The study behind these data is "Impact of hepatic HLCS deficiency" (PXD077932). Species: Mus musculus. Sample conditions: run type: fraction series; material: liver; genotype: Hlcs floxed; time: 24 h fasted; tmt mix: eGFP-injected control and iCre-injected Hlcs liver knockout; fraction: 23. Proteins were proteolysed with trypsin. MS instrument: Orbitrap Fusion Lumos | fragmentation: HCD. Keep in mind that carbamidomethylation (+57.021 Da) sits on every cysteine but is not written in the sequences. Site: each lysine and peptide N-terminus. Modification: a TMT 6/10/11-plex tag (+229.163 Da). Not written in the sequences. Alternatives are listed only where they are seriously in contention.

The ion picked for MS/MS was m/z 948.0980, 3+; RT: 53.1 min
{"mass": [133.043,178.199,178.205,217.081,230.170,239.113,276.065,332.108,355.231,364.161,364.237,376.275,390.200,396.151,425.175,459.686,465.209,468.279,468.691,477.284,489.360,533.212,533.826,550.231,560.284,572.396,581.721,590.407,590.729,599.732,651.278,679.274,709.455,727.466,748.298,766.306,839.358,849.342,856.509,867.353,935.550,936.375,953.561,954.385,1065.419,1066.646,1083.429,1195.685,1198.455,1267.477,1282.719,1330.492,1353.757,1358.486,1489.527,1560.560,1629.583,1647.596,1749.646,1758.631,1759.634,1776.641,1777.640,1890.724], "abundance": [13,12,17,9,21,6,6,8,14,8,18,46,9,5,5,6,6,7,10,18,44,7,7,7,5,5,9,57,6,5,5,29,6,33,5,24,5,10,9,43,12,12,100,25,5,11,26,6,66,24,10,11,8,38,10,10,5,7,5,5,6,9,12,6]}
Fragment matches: 376.28 is y1 +K | 489.36 is y2 +I | 590.41 is y3 +T | 727.47 is y4 +H | 364.24 is y4^2+ | 856.51 is y5 +E | 953.56 is y6 +P | 477.28 is y6^2+ | 1066.65 is y7 +L | 533.83 is y7^2+ | 1195.69 is y8 +E | 1282.72 is y9 +S | 1353.76 is y10 +A | 390.20 is b1 +C | 550.23 is b2 +C | 679.27 is b3 +E | 766.31 is b4 +S | 867.35 is b5 +T | 954.39 is b6 +S | 1083.43 is b7 +E | 1198.46 is b8 +D | 1358.49 is b9 +C | 1489.53 is b10 +M | 1560.56 is b11 +A | 1647.60 is b12 +S | 1776.64 is b13 +E | 572.40 is y3-H2O | 709.46 is y4-H2O | 355.23 is y4-H2O^2+ | 935.55 is y6-H2O | 468.28 is y6-H2O^2+ | 748.30 is b4-H2O | 849.34 is b5-H2O | 936.38 is b6-H2O | 1065.42 is b7-H2O | 1629.58 is b12-H2O | 1758.63 is b13-H2O | 651.28 is a3 | 839.36 is a5 | 1330.49 is a9 | 217.08 is ES internal | 239.11 is HT internal | 276.07 is DC internal | 332.11 is SED internal | 364.16 is PEH internal | 465.21 is PEHT internal | 133.04 is immonium C(cam) | 230.17 is intact tag | 1759.63 is b13-H2O M+1 | 1777.64 is b13 M+1
Hits:
  CCESTSEDCMASELPEHTIK (prob. 99%)
Mods: only the fixed ones | Elemental formula: C109[13C]8H190N28[15N]2O43S4 | Monoisotopic mass: 2841.2695 Da | Precursor mass error: +0.9 ppm | Explained intensity: 88% | Cleavages seen: 19 of 19 | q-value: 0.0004 | Protein match: Vitamin D-binding protein (Gc, P21614) | Location: 265-284